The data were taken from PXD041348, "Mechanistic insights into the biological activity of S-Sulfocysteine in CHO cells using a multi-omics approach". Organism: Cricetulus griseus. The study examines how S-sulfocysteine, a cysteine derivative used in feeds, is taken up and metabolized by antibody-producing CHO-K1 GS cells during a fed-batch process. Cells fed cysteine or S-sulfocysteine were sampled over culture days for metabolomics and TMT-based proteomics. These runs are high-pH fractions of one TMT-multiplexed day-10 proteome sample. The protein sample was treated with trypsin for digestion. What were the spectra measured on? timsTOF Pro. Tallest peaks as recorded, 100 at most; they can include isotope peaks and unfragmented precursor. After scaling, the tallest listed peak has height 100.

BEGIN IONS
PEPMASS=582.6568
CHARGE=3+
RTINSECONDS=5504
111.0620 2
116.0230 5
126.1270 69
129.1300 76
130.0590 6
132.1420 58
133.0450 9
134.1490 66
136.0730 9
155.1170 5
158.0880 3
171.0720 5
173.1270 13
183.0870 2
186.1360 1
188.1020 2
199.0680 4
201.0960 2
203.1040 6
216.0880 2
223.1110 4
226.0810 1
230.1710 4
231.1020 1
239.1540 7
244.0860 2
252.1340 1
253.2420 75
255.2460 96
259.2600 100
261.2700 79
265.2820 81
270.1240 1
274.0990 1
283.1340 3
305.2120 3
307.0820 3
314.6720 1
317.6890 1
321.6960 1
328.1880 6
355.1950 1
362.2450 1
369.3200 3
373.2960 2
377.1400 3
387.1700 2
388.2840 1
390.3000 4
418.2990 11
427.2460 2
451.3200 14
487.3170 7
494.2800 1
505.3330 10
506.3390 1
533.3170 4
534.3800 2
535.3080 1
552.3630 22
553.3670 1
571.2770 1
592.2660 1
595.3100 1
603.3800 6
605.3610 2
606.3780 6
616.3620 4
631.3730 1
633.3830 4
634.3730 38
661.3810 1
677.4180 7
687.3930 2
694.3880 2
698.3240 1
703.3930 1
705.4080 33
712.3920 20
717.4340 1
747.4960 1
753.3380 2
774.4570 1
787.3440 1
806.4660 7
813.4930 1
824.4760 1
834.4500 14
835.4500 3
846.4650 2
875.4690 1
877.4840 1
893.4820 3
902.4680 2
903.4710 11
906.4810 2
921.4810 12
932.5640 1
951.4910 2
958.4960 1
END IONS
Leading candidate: [TMTpro]-ISEAESLC[Carbamidomethyl]TK[TMTpro] - 0.99
PTMs: a TMTpro tag on the N-terminus, carbamidomethylation on C8 and a TMTpro tag on K10; Precursor error: -2.3 ppm; Intensity explained: 45%; Backbone bonds with an ion: 9 of 9; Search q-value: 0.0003; Neutral mass: 1744.949 Da
Ions assigned:
tag reporter	126.1270
tag reporter	129.1300
tag reporter	132.1420
tag reporter	134.1490
tag ion	305.2120
a1	390.3000
b1	418.2990
y1	451.3200
b2-18	487.3170
b2	505.3330
b2 iso1	506.3390
y2	552.3630
y2 iso1	553.3670
a3	606.3780
b3-18	616.3620
b3	634.3730
a4	677.4180
b4-18	687.3930
y3-18	694.3880
b4	705.4080
y3	712.3920
b5	834.4500
b5 iso1	835.4500
a6	893.4820
b6-18	903.4710
b6	921.4810